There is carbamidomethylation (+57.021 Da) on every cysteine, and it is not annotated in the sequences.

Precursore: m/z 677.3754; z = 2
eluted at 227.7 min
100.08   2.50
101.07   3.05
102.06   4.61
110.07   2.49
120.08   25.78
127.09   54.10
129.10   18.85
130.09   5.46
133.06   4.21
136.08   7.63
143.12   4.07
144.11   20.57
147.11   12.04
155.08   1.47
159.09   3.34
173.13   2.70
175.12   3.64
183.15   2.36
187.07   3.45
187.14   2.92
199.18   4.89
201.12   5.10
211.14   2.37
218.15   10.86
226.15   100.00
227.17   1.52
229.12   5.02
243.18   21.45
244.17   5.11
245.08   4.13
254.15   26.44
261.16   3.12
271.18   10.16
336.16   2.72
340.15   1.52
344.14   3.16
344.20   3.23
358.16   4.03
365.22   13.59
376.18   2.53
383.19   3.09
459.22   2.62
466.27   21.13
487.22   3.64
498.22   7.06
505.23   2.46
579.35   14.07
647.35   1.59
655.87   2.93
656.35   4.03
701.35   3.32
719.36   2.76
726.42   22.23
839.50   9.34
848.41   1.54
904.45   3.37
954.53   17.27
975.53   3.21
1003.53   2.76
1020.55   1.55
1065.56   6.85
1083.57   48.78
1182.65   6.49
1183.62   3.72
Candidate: (+43.01)-KVEDLFLTFAK - 99%
Elemental formula: C64H100N14O18
Calculated mass: 1352.7340 Da
Precursor error: +1.7 ppm
Bonds covered: 10 of 10
From protein: Spectrin alpha chain, non-erythrocytic 1 (SPTAN1, Q13813)
Location: 2088-2098
Assigned peaks: 1083.57 is y9, 254.15 is b2-NH3, 120.08 is immonium F, 726.42 is y6, 243.18 is a2, 466.27 is y4, 144.11 is a1, 129.10 is y1-H2O, 954.53 is y8, 579.35 is y5, 365.22 is y3, 147.11 is y1, 218.15 is y2, 271.18 is b2, 839.50 is y7, 498.22 is b4-NH3, 1065.56 is y9-H2O, 1182.65 is y10, 130.09 is y1-NH3, 201.12 is y2-NH3, 229.12 is int(VE), 102.06 is immonium E, 245.08 is int(ED), 358.16 is int(EDL), 344.14 is int(VED), 261.16 is int(LF), 383.19 is b3-NH3, 376.18 is int(DLF), 505.23 is int(EDLF), 340.15 is int(EDL-H2O)

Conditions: Origin (species): Homo sapiens. Experimental condition: strain: LoVo. Digestion: trypsin. The fragments were produced by HCD.